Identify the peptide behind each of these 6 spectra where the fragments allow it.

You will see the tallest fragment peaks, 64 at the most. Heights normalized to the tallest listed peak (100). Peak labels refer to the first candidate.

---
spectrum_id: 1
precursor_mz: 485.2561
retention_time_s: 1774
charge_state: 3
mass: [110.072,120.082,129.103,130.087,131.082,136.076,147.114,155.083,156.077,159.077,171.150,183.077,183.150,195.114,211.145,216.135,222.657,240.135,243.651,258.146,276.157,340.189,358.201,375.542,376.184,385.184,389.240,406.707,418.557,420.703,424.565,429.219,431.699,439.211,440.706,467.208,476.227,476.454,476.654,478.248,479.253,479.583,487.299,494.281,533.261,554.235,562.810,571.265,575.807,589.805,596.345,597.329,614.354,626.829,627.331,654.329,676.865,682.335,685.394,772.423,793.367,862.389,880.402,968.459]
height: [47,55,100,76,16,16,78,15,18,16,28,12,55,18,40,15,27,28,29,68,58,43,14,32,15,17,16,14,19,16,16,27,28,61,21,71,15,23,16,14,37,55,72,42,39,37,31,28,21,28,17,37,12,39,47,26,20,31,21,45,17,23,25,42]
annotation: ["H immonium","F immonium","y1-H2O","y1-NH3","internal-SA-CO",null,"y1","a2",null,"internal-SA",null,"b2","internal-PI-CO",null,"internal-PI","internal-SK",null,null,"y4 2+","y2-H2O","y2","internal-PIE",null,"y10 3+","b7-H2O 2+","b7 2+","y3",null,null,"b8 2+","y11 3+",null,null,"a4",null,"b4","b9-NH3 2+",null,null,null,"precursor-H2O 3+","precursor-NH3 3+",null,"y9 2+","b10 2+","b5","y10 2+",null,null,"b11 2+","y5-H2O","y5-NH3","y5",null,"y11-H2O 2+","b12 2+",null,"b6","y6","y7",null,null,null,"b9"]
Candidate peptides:
  [Gln->pyro-Glu]-QAFHSKSAQPIEK, high, 99%
Backbone bonds with an ion: 11 of 12
Protein's organism: Homo sapiens
Precursor neutral mass: 1452.746 Da

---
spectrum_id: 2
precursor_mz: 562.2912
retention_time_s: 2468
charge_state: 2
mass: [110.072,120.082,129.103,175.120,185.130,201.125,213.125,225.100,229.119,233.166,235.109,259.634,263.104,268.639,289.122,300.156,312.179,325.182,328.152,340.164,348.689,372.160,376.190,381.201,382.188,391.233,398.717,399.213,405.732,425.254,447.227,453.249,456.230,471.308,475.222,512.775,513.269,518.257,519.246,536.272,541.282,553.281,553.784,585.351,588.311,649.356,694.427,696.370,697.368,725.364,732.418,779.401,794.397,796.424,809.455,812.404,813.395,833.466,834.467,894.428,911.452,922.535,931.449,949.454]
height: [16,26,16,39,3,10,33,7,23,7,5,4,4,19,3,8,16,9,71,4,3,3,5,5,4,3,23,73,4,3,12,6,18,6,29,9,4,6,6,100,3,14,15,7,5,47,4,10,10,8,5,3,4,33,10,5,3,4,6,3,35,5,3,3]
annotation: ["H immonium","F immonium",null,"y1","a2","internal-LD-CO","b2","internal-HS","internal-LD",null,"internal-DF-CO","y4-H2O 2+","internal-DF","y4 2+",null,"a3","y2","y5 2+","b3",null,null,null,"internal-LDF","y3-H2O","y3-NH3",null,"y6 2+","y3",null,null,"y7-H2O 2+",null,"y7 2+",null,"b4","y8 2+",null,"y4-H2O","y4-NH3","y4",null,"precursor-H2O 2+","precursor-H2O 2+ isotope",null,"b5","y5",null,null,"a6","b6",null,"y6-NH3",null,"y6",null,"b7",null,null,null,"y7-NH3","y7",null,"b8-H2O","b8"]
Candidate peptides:
  [Acetyl]-GLDFLHSHR, high, 99%
Backbone bonds with an ion: 8 of 8
Protein's organism: Homo sapiens
Precursor neutral mass: 1122.568 Da

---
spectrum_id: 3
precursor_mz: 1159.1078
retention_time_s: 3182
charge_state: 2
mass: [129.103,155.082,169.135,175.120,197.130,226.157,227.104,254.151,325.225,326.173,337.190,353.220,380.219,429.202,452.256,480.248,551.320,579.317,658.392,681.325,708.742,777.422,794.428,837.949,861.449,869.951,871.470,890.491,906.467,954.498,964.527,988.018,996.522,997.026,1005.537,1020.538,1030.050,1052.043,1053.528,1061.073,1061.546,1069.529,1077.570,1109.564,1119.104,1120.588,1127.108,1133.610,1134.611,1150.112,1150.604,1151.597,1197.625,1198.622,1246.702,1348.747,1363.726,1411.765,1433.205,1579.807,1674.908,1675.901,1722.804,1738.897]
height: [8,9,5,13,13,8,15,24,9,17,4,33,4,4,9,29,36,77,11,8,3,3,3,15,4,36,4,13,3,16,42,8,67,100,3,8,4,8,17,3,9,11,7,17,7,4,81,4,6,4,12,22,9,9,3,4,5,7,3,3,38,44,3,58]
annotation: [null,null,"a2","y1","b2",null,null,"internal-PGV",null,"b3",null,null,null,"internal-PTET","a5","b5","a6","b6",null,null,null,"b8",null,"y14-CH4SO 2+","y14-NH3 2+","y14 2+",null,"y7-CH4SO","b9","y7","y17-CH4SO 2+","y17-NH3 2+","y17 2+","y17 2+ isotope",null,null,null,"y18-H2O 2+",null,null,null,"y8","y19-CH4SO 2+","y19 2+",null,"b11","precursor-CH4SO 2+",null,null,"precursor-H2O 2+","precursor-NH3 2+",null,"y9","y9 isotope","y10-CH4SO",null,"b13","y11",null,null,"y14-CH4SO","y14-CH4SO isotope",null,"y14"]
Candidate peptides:
  VPEPGVPTETIKDMM[Oxidation]FQLLR, low, 60%
  VPEPGVPTETIKDM[Oxidation]MFQLLR, low, 40%
The site of the modification is ambiguous.
Protein's organism: Homo sapiens
Precursor neutral mass: 2316.201 Da

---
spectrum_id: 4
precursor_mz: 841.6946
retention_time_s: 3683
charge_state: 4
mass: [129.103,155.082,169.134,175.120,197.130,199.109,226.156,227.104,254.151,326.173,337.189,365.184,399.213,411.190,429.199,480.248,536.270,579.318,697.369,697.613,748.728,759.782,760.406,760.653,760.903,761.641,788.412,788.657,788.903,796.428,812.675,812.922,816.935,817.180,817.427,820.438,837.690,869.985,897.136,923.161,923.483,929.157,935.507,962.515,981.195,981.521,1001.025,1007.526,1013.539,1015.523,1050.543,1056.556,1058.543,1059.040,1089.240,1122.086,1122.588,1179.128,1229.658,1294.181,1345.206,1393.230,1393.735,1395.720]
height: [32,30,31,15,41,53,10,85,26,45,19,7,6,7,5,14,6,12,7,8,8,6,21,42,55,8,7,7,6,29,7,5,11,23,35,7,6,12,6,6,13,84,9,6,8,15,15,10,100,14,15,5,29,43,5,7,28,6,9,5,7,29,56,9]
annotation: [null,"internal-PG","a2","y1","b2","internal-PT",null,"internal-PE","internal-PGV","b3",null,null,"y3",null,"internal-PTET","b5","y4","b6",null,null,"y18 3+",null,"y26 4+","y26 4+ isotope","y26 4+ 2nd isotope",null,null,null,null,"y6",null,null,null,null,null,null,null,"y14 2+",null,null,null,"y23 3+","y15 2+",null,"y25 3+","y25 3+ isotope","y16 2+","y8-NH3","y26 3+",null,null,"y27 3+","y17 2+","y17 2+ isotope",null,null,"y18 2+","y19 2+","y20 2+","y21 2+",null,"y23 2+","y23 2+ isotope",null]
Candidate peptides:
  VPEPGVPTETIKDMMFQLLRGLDFLHSHR, high, 99%
Backbone bonds with an ion: 17 of 28
Protein's organism: Homo sapiens
Precursor neutral mass: 3362.749 Da

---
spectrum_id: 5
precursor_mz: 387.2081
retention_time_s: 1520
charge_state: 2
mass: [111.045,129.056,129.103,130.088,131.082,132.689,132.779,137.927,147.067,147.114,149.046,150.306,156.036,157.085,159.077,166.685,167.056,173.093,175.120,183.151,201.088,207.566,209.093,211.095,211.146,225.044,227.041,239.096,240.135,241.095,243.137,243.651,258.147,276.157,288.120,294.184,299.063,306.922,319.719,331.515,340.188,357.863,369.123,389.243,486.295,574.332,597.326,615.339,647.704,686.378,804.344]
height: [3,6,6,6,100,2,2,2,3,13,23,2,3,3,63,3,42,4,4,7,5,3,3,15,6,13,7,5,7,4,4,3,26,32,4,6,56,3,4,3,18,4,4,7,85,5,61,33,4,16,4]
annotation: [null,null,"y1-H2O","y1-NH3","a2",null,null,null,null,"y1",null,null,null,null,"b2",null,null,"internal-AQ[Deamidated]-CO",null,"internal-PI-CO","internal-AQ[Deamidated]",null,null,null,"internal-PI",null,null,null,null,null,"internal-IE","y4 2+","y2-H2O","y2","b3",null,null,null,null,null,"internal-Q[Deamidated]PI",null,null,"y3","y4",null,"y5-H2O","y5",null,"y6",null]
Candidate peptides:
  SAQ[Deamidated]PIEK, high, 99%
Backbone bonds with an ion: 6 of 6
Protein's organism: Homo sapiens
Precursor neutral mass: 772.402 Da

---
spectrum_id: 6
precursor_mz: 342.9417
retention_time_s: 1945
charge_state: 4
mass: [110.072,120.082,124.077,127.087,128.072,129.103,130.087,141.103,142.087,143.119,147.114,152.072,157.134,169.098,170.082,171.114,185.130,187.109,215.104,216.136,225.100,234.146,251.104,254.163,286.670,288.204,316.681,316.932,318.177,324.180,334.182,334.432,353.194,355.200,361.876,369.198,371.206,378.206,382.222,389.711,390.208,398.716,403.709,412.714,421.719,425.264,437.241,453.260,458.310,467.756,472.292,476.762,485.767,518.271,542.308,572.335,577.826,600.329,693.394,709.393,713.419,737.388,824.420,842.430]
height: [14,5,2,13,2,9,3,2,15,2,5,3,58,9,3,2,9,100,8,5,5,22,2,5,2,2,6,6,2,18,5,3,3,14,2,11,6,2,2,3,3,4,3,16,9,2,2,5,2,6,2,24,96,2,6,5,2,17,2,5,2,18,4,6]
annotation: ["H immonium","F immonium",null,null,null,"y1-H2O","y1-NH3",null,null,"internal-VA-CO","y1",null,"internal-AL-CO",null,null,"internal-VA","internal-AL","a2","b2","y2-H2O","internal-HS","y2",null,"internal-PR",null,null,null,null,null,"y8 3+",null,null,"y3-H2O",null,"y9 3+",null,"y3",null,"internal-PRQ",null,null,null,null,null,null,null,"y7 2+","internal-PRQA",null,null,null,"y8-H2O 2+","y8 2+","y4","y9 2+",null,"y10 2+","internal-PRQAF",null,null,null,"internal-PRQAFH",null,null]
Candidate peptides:
  DVALPRQAFHSK, high, 99%
Backbone bonds with an ion: 8 of 11
Protein's organism: Homo sapiens
Precursor neutral mass: 1367.738 Da

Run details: Derived from Homo sapiens. Enzyme used for proteolysis: trypsin. Spectra were acquired by HCD fragmentation.